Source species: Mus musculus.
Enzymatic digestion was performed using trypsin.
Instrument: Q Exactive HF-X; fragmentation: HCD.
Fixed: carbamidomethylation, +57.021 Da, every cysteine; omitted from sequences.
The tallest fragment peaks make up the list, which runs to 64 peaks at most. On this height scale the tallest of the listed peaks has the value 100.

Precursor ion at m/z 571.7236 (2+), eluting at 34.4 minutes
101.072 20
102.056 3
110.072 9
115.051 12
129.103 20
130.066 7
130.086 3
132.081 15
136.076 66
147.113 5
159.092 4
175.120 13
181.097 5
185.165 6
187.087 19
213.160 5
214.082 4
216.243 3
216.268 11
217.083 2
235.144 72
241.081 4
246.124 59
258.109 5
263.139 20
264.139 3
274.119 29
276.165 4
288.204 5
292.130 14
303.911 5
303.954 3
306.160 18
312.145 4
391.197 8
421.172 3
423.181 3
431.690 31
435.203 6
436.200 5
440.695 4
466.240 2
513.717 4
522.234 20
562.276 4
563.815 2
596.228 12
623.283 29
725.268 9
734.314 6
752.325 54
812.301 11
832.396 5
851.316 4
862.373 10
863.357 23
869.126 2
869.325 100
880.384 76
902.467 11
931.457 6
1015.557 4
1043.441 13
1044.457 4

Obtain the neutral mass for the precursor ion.
1141.433 Da, found by subtracting 1.00728 from the m/z and multiplying the difference by 2.

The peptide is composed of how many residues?
The peptide has 9 residues.

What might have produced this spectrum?
SWGSECCTR
Probability: 99%
Not ruled out: nothing close

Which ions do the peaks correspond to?
102.056: Imm-E, 159.092: Imm-W, 175.120: y1+, 246.124: a2+, 274.119: b2+, 276.165: y2+, 436.200: y3+, 596.228: y4+, 725.268: y5+, 812.301: y6+, 851.316: y7-H2O+, 869.325: y7+

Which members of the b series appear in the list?
b2.